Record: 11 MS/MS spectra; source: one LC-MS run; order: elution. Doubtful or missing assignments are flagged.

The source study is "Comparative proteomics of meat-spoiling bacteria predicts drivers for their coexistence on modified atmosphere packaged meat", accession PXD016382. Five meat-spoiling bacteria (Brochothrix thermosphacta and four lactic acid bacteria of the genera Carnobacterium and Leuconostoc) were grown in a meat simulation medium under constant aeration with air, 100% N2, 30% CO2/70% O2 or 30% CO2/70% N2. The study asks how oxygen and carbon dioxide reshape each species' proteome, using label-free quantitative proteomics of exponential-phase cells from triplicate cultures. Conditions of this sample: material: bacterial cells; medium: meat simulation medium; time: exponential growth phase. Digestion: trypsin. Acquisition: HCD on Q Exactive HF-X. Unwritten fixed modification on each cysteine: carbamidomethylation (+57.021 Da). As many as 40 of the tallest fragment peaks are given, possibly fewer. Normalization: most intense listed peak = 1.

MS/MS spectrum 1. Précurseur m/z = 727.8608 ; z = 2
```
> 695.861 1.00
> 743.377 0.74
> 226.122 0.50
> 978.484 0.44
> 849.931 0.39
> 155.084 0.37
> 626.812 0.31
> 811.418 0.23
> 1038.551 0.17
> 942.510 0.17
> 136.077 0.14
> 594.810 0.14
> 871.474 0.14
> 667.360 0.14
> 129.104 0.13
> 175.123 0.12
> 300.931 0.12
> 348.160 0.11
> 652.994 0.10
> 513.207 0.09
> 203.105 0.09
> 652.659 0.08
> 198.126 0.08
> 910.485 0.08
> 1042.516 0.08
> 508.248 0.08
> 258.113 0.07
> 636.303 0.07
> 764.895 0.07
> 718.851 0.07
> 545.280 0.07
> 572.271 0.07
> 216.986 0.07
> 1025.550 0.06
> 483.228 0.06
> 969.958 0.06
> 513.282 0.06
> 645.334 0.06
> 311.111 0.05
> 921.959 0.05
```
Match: TTYM(+15.99)AKPNEVER, probable, 90%
Chemical formula: C61H99N17O22S
Precursor error: +13.7 ppm
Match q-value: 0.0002
Assigned peaks: precursor-CH4SO++ (695.86); y6 (743.38); y10++ (626.81); y8 (942.51); imm Y (136.08); y10-CH4SO++ (594.81); y7 (871.47); y1 (175.12); b3-H2O (348.16); b4 (513.21); b2 (203.11); precursor-H2O++ (718.85); y9++ (545.28); y9-CH4SO (1025.55); y9-CH4SO++ (513.28)

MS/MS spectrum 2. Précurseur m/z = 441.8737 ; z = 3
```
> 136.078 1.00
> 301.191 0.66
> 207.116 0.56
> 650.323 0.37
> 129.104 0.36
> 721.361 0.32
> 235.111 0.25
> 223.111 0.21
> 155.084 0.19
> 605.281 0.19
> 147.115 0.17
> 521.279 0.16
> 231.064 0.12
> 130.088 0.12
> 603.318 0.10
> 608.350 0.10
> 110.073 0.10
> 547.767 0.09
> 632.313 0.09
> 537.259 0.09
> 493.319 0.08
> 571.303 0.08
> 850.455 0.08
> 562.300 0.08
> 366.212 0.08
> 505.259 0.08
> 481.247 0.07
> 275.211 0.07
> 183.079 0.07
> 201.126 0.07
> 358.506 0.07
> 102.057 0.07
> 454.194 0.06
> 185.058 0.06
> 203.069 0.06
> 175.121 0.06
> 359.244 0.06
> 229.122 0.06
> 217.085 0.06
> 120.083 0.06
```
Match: SYPM(+15.99)NQHGFAR, uncertain, 60%
Assigned peaks: imm Y (136.08); a2 (223.11); imm H (110.07); y9++ (537.26); y1 (175.12); imm F (120.08)

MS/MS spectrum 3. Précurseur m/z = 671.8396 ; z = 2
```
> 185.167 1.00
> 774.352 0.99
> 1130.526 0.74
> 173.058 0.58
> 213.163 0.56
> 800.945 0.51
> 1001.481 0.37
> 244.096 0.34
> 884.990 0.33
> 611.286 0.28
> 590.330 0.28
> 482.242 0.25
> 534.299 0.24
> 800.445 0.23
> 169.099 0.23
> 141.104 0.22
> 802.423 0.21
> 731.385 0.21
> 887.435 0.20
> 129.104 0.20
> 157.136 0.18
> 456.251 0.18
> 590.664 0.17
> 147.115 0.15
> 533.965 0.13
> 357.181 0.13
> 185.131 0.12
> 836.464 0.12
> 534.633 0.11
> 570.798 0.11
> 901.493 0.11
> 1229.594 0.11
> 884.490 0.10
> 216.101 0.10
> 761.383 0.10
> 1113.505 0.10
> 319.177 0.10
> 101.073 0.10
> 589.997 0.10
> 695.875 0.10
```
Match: IVENIYEYSGR, probable, 90%
Chemical formula: C60H91N15O20
Precursor error: +6.1 ppm
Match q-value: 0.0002
Assigned peaks: a2 (185.17); y6 (774.35); y9 (1130.53); b2 (213.16); y8 (1001.48); internal-EN (244.10); y5 (611.29); y4 (482.24); y7 (887.44); b4 (456.25); internal-ENI (357.18); y10 (1229.59); internal-EN-CO (216.10); y9-NH3 (1113.51); y3 (319.18)

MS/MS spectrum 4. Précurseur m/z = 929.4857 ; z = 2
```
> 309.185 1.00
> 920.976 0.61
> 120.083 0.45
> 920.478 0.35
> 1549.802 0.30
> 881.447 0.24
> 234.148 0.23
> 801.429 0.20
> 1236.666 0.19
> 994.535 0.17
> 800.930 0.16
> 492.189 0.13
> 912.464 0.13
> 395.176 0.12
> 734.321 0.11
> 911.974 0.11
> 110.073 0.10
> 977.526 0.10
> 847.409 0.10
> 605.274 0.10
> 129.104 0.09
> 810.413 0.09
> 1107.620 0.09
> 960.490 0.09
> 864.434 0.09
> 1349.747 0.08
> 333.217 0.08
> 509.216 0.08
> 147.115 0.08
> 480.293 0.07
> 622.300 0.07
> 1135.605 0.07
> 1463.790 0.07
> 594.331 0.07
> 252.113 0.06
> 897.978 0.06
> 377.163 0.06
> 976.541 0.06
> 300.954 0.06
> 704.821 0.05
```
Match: QEHNIELIASENFVSK, secure, 99%
Chemical formula: C81H128N22O28
Precursor error: +16.1 ppm
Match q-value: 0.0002
Assigned peaks: precursor-NH3++ (920.98); imm F (120.08); precursor-H2O++ (920.48); y8 (881.45); y2 (234.15); y14++ isotope (801.43); y11 (1236.67); y9 (994.54); y14++ (800.93); b4-NH3 (492.19); b3 (395.18); b6-NH3 (734.32); imm H (110.07); b8 (977.53); b7-NH3 (847.41); b5-NH3 (605.27); y1-H2O (129.10); y7 (810.41); y10 (1107.62); b8-NH3 (960.49); b7 (864.43); y12 (1349.75); y3 (333.22); b4 (509.22); y1 (147.12); y4 (480.29); b5 (622.30); y13 (1463.79); y5 (594.33); internal-HN (252.11); b3-H2O (377.16)

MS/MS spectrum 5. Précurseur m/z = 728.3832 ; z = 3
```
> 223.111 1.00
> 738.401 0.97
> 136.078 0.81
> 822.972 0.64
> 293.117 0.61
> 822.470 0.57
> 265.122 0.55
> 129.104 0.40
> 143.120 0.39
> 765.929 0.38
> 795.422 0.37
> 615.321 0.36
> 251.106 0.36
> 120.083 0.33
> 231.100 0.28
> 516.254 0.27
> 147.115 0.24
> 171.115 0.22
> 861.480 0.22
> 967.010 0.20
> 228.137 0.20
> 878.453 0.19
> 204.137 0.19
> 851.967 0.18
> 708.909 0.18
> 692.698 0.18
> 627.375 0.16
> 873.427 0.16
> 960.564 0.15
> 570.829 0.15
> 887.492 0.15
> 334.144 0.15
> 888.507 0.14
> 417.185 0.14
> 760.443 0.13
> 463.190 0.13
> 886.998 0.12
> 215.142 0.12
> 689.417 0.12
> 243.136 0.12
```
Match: SYTELNPGDFVVHVNHGIGK, probable, 90%
Chemical formula: C98H147N27O30
Precursor error: +21.5 ppm
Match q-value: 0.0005
Assigned peaks: a2 (223.11); y14++ (738.40); imm Y (136.08); internal-YT (265.12); y1-H2O (129.10); internal-GI-CO (143.12); y15++ (795.42); internal-PGDFVV (615.32); b2 (251.11); imm F (120.08); internal-TE (231.10); internal-PGDFV (516.25); y1 (147.12); internal-GI (171.12); y8 (861.48); y18++ (967.01); internal-LN (228.14); y2 (204.14); y16++ (851.97); b3-H2O (334.14); internal-PGDF (417.19); b4-H2O (463.19); internal-EL-CO (215.14); internal-EL (243.14)

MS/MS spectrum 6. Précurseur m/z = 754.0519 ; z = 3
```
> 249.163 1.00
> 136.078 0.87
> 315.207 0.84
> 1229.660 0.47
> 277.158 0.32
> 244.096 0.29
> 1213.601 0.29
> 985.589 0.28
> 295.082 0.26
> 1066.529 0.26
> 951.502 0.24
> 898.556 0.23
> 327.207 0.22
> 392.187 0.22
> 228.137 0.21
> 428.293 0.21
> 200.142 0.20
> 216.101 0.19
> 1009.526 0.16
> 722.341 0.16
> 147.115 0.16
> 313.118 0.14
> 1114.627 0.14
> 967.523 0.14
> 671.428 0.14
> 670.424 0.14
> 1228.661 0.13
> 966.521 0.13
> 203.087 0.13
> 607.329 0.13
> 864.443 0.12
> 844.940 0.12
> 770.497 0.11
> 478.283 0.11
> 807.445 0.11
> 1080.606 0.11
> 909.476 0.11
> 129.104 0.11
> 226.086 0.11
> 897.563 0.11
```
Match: NESLQNNFQALHNQFVASAK, uncertain, 60%
Assigned peaks: b2 (244.10); a2 (216.10); y1 (147.12); b3-H2O (313.12); y8 (864.44); y15++ (844.94); y1-H2O (129.10); b2-H2O (226.09)

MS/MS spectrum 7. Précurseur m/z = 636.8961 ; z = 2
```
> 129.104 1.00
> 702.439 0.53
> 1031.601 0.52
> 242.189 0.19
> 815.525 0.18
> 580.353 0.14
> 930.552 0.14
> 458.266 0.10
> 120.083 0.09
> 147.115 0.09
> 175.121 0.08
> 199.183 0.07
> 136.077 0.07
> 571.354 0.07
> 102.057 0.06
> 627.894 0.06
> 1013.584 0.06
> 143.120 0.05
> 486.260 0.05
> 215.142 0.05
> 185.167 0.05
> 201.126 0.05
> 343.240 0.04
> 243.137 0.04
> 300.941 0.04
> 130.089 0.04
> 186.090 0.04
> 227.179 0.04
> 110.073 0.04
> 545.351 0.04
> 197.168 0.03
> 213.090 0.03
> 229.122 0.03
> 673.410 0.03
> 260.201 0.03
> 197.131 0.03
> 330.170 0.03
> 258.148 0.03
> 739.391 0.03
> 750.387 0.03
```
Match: IKTDIPAVFIR, secure, 99%
Chemical formula: C60H101N15O15
Precursor error: +13.7 ppm
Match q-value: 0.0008
Assigned peaks: y6 (702.44); y9 (1031.60); b2 (242.19); y7 (815.53); y10++ (580.35); y8 (930.55); b4 (458.27); imm F (120.08); y1 (175.12); b5 (571.35); precursor-H2O++ (627.89); y9-H2O (1013.58); internal-DI-CO (201.13); b3 (343.24); internal-DI (229.12); internal-TDI (330.17)

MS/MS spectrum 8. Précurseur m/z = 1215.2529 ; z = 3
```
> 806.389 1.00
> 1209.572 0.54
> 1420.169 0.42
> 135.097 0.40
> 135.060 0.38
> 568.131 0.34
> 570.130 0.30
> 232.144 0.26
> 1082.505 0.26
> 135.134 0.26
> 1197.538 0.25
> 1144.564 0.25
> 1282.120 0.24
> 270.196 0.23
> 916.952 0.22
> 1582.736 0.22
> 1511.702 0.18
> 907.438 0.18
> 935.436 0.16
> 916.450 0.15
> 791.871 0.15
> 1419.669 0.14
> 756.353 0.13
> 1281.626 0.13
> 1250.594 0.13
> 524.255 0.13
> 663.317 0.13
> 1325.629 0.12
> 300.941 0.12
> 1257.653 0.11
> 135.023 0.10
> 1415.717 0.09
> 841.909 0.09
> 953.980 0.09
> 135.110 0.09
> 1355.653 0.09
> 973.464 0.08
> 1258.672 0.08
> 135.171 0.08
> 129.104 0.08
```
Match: RLPGFWGGSADLSASNNTMVAGEKDFEPGQYEGR, probable, 90%
Chemical formula: C158H235N45O53S
Precursor error: +15.7 ppm
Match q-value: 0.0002
Assigned peaks: y7 (806.39); precursor-NH3+++ (1209.57); b27++ isotope (1420.17); y2 (232.14); y9 (1082.51); y10 (1197.54); b11 (1144.56); b25++ isotope (1282.12); b2 (270.20); b18++ isotope (916.95); y14 (1582.74); y13 (1511.70); b18-H2O++ (907.44); y8 (935.44); b18++ (916.45); y14++ (791.87); b27++ (1419.67); y13++ (756.35); b25++ (1281.63); y23++ (1250.59); y4 (524.26); y11++ (663.32); y11 (1325.63); b12 (1257.65); b14 (1415.72); b19-NH3++ (973.46)

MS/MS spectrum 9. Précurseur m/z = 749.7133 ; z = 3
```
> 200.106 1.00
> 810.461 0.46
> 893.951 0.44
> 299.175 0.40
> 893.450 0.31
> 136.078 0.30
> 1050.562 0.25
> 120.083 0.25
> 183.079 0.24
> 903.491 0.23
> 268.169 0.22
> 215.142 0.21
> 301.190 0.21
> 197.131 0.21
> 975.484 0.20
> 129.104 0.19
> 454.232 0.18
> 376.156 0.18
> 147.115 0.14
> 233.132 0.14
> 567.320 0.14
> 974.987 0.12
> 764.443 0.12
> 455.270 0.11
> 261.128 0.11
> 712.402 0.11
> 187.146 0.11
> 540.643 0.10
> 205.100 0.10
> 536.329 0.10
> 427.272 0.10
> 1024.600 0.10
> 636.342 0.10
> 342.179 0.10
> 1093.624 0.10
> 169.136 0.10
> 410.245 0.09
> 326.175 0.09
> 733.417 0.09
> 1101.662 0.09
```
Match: AQVYPYDEGAEFIIDNFKK, probable, 90%
Chemical formula: C105H151N23O32
Precursor error: +12.7 ppm
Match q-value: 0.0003
Assigned peaks: b2 (200.11); y15++ isotope (893.95); b3 (299.18); y15++ (893.45); imm Y (136.08); imm F (120.08); b2-NH3 (183.08); y16++ isotope (975.48); y1-H2O (129.10); internal-PYD (376.16); y1 (147.12); internal-YP-CO (233.13); y16++ (974.99); y6 (764.44); internal-YP (261.13); y4 (536.33); y8 (1024.60); y5++ (326.18)

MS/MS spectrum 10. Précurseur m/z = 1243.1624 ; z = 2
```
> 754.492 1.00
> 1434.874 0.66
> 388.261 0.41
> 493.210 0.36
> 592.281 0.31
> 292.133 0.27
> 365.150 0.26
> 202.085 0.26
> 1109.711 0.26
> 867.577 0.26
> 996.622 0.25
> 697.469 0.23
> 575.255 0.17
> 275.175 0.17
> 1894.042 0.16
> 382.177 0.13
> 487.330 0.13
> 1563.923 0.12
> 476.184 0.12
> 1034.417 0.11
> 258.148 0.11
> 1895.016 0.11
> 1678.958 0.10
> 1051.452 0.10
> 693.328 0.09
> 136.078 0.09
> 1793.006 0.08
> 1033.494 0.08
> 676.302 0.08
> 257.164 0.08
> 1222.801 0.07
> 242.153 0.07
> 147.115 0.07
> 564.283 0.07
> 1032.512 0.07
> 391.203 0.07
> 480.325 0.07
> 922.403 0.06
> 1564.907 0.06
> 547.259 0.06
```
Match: SNYQVTNDEPDILEIGPLVIQK, secure, 99%
Chemical formula: C110H177N27O38
Precursor error: +14.3 ppm
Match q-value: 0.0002
Assigned peaks: y7 (754.49); y13 (1434.87); y3 (388.26); b4 (493.21); b5 (592.28); internal-YQ (292.13); b3 (365.15); b2 (202.09); y10 (1109.71); y8 (867.58); y9 (996.62); y6 (697.47); b5-NH3 (575.26); y2 (275.18); y17 (1894.04); y4 (487.33); y14 (1563.92); b4-NH3 (476.18); b9-NH3 (1034.42); y2-NH3 (258.15); y15 (1678.96); b9 (1051.45); b6 (693.33); imm Y (136.08); y16 (1793.01); b6-NH3 (676.30); y2-H2O (257.16); y11 (1222.80); internal-IQ (242.15); y1 (147.12); a5 (564.28); internal-YQV (391.20); b8 (922.40)

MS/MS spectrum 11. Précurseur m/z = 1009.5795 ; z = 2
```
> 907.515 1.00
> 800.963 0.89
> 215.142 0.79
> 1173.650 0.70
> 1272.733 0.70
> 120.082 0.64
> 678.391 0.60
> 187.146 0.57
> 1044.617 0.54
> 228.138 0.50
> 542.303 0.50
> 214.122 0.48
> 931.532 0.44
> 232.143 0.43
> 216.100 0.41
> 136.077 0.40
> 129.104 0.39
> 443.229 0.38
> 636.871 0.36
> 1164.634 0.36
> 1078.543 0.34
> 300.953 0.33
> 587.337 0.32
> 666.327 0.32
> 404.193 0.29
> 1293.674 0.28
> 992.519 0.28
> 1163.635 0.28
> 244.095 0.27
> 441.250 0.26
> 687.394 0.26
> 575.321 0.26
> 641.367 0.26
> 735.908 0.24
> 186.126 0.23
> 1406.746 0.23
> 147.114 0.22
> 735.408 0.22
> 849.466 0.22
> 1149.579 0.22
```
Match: TIVNFKDIIEVTNLNVVS, secure, 99%
Chemical formula: C91H152N22O29
Precursor error: +17.3 ppm
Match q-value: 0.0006
Assigned peaks: b16++ (907.52); b14++ (800.96); b2 (215.14); b10 (1173.65); b11 (1272.73); imm F (120.08); b12-H2O++ (678.39); a2 (187.15); b9 (1044.62); internal-NL (228.14); internal-VN (214.12); b8 (931.53); internal-TN (216.10); internal-TNLN (443.23); b11++ (636.87); b10++ (587.34); internal-NLNV (441.25); b12++ (687.39); b5 (575.32); b13-NH3++ (735.91); internal-VN-CO (186.13); b13-H2O++ (735.41); b15-NH3++ (849.47)